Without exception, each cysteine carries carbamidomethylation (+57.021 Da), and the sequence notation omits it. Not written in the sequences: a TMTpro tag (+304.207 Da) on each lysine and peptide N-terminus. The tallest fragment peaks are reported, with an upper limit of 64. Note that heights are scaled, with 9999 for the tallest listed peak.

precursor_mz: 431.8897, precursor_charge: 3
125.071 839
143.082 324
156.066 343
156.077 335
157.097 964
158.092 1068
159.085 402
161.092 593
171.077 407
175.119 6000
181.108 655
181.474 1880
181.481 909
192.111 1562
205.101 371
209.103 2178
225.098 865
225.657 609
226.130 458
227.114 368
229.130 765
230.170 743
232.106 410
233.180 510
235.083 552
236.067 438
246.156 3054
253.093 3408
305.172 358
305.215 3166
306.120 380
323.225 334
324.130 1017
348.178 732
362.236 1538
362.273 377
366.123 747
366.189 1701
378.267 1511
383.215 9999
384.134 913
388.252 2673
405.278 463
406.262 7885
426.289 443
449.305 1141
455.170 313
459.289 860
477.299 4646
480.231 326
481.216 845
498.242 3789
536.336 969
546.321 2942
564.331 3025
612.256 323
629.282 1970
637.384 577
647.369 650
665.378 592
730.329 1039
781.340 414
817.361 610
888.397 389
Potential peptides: {"TASTMDHAR": "99%"}
Modifications: only the fixed ones | Molecular formula: C46[13C]7H89N15[15N]2O18S | Mass error: +0.4 ppm | Bonds covered: 8 of 8 | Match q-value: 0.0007 | Observed mass: 1292.647 Da | Stretches of unproven order: none
Fragment annotation: y1-17 at 158.092, y1 at 175.119, internal HA-28 at 181.108, y3^2+ at 192.111, internal HA at 209.103, internal DH-28 at 225.098, y2-17 at 229.130, y2 at 246.156, internal DH at 253.093, whole tag at 305.215, internal DHA at 324.130, y3-17 at 366.189, a1 at 378.267, y3 at 383.215, internal MDH at 384.134, b1 at 406.262, a2 at 449.305, internal MDHA at 455.170, b2-18 at 459.289, b2 at 477.299, y4-18 at 480.231, y4-17 at 481.216, y4 at 498.242, a3 at 536.336, b3-18 at 546.321, b3 at 564.331, y5-17 at 612.256, y5 at 629.282, a4 at 637.384, b4-18 at 647.369, b4 at 665.378, y6 at 730.329, y7 at 817.361, y8 at 888.397

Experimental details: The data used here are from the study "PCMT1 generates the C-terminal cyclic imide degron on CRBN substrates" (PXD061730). The study covers Homo sapiens and Mus musculus. Experimental condition: run type: fraction series; material: hippocampus; tmt channels: wild type and Crbn knockout mice (4 each); fraction: 14. Protease used: trypsin. The peptide ions were fragmented by HCD; the mass spectrometer was Orbitrap Eclipse.